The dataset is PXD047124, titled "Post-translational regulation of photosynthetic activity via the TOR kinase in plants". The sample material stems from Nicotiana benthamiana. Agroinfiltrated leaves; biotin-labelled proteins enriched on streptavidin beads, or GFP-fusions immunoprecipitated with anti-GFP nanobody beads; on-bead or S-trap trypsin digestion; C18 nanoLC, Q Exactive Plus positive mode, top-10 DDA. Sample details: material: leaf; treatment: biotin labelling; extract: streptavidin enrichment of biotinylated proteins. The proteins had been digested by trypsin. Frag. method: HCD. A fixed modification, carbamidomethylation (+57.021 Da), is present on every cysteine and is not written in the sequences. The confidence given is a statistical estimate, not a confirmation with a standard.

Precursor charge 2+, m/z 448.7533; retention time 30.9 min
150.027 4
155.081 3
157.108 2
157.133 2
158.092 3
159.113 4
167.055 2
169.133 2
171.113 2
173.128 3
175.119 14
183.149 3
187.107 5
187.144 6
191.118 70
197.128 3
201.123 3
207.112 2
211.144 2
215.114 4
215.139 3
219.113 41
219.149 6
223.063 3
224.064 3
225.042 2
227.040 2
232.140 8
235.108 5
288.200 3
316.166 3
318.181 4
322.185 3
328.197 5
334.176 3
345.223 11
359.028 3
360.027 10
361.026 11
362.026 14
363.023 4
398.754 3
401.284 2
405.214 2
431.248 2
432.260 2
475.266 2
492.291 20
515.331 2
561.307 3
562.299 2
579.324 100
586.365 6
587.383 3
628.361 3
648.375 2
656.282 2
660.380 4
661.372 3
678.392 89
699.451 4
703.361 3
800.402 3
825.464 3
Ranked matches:
- AFVSFLGR	0.99
Modifications: none | Molecular formula: C43H65N11O10 | Calculated mass: 895.4916 Da | Bond coverage: 7 of 7 | Neutral mass: 895.492 Da
Annotated peaks:
ion	m/z
y1	175.12
y2	232.14
y3	345.22
y4	492.29
y5	579.32
y6	678.39
y7	825.46
b2	219.11
b3	318.18
b4	405.21
y1-H2O	157.11
y1-NH3	158.09
y2-NH3	215.11
y3-NH3	328.20
y4-NH3	475.27
y5-NH3	562.30
y6-H2O	660.38
y6-NH3	661.37
a2	191.12
VS-CO internal	159.11
LG internal	171.11
VS internal	187.11
SF-CO internal	207.11
SF internal	235.11
FVS-H2O internal	316.17
FVS internal	334.18